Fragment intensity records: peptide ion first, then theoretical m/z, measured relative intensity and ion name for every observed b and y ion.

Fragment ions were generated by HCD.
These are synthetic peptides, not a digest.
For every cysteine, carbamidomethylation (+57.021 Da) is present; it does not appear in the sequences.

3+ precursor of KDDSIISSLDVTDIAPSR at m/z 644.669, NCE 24
- 175.119 : 3 "y1"
- 262.151 : 2 "y2"
- 336.682 : 4 "b6^2"
- 359.156 : 3 "b3"
- 359.204 : 65 "y3"
- 380.203 : 14 "y7^2"
- 429.738 : 4 "y8^2"
- 430.241 : 88 "y4"
- 480.256 : 2 "b9^2"
- 537.769 : 27 "b10^2"
- 543.325 : 48 "y5"
- 559.272 : 19 "b5"
- 587.304 : 21 "b11^2"
- 637.827 : 23 "b12^2"
- 658.352 : 76 "y6"
- 672.356 : 37 "b6"
- 695.341 : 19 "b13^2"
- 751.883 : 3 "b14^2"
- 759.400 : 100 "y7"
- 787.401 : 6 "b15^2"
- 846.420 : 15 "b8"
- 858.468 : 14 "y8"
- 959.504 : 10 "b9"
- 973.495 : 25 "y9"
- 1074.531 : 58 "b10"
- 1173.611 : 17 "y11"
- 1389.674 : 9 "b13"

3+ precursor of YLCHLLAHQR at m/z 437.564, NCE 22
- 220.622 : 4 "y3^2"
- 256.140 : 3 "y4^2"
- 277.155 : 10 "b2"
- 303.178 : 4 "y2"
- 312.682 : 3 "y5^2"
- 344.168 : 1 "b5^2"
- 369.224 : 4 "y6^2"
- 400.710 : 2 "b6^2"
- 437.754 : 23 "y7^2"
- 440.236 : 7 "y3"
- 504.758 : 2 "b8^2"
- 511.274 : 11 "y4"
- 517.769 : 100 "y8^2"
- 574.311 : 36 "y9^2"
- 624.358 : 6 "y5"
- 687.328 : 3 "b5"
- 737.442 : 4 "y6"
- 800.412 : 1 "b6"
- 871.449 : 2 "b7"

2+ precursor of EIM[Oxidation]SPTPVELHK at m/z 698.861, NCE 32
- 147.113 : 23 "y1"
- 243.134 : 18 "b2"
- 284.172 : 28 "y2"
- 361.713 : 4 "y6^2"
- 390.169 : 20 "b3"
- 397.256 : 14 "y3"
- 460.764 : 14 "y8^2"
- 504.280 : 5 "y9^2"
- 526.298 : 24 "y4"
- 577.797 : 9 "y10^2"
- 634.339 : 5 "y11^2"
- 722.420 : 75 "y6"
- 823.467 : 11 "y7"
- 920.520 : 100 "y8"
- 1007.552 : 61 "y9"
- 1154.587 : 12 "y10"